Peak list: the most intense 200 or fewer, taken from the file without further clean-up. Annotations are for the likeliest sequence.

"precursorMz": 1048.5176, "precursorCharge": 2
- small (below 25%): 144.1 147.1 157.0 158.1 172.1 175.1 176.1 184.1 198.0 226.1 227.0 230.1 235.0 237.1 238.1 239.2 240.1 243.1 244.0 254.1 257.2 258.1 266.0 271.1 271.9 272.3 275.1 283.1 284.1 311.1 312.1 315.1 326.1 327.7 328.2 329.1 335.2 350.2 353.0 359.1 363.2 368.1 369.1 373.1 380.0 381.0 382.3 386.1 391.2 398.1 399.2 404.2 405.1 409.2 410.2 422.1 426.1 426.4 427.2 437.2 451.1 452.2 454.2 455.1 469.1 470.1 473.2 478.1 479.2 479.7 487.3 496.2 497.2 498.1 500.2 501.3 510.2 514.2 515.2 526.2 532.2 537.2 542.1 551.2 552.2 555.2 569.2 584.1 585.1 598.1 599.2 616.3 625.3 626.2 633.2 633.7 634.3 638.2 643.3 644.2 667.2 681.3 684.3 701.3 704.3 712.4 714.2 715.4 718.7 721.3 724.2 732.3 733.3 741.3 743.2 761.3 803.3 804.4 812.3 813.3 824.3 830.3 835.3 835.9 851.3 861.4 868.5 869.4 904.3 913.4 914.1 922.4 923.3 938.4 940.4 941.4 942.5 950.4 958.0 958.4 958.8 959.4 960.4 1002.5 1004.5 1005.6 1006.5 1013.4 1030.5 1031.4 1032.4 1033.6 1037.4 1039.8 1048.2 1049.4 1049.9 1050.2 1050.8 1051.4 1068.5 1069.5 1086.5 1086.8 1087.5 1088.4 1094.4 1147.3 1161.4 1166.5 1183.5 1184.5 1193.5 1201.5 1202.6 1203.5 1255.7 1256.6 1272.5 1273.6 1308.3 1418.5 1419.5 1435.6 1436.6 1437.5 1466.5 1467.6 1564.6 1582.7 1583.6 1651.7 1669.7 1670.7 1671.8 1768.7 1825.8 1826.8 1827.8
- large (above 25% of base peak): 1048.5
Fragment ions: 144.1: a1, 147.1: y1, 172.1: b1, 243.1: a2, 254.1: b2-NH3, 257.2: y2-H2O, 258.1: y2-NH3, 271.1: b2, 275.1: y2, 311.1: b3-NH3, 328.2: b3, 386.1: y3-H2O, 399.2: a4, 404.2: y3, 409.2: b4-H2O, 410.2: b4-NH3, 427.2: b4, 496.2: b5-H2O, 514.2: b5, 532.2: y4, 633.2: y5, 643.3: b6-H2O, 732.3: y6, 824.3: b7, 861.4: y7, 913.4: y16++, 940.4: y8-H2O, 958.4: y8, 1068.5: y9-H2O, 1086.5: y9, 1184.5: y10-NH3, 1201.5: y10, 1202.6: y10 isotope, 1272.5: y11, 1273.6: y11 isotope, 1435.6: y12, 1436.6: y12 isotope, 1582.7: y13, 1583.6: y13 isotope, 1669.7: y14, 1670.7: y14 isotope, 1768.7: y15, 1825.8: y16, 1826.8: y16 isotope
Potential peptides: {"[Carbamidomethyl]-NVGVSFYADKPEVTQEQK": "high, 85%", "none of these": "very low, 15%"}
Mods: carbamidomethylation on the N-terminus; Bond coverage: 17 of 17; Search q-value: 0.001; Precursor neutral mass: 2095.021 Da

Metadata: The peptides result from digestion with trypsin. MS/MS fragmentation: HCD. MS2 resolution: low (0.5 m/z tolerance).